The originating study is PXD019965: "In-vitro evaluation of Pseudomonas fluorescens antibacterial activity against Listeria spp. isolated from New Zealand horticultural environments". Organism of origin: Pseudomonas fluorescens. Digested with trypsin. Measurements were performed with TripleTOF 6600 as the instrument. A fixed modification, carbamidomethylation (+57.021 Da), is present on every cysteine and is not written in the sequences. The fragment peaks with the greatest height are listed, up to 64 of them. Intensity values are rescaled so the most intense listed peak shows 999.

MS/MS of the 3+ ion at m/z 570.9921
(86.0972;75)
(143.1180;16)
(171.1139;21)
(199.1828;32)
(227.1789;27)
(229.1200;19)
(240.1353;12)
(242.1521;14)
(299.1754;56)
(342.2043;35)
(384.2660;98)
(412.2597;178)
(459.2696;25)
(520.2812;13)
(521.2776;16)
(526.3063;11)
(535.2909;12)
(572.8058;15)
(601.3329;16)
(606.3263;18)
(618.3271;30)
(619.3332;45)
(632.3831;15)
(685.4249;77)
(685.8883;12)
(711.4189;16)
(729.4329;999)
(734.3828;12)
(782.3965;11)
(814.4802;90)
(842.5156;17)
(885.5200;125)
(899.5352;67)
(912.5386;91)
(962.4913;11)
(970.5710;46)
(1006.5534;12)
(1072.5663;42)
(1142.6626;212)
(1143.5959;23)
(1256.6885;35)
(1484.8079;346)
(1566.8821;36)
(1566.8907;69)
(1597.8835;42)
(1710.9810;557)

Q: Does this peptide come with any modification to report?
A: No.

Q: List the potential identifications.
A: LLDILACPICKGPLK
Assignment confidence: 99%
Runners-up: none

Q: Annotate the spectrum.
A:
912.5386,y8
1072.5663,y9
1143.5959,y10
1256.6885,y11
1484.8079,y13
1597.8835,y14
227.1789,b2
342.2043,b3
734.3828,y13-NH3++
199.1828,a2
1710.9810,precursor
86.0972,immonium L/I

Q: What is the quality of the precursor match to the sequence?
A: Calculation gives m/z 570.9930, hence an error of -1.6 ppm.

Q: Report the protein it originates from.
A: UPF0434 protein PFLU_3771 (PFLU_3771, C3JY28), residues 5 to 19.

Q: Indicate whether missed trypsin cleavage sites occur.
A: 1; cleavage was missed after K11.

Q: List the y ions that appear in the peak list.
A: y8, y9, y10, y11, y13 and y14.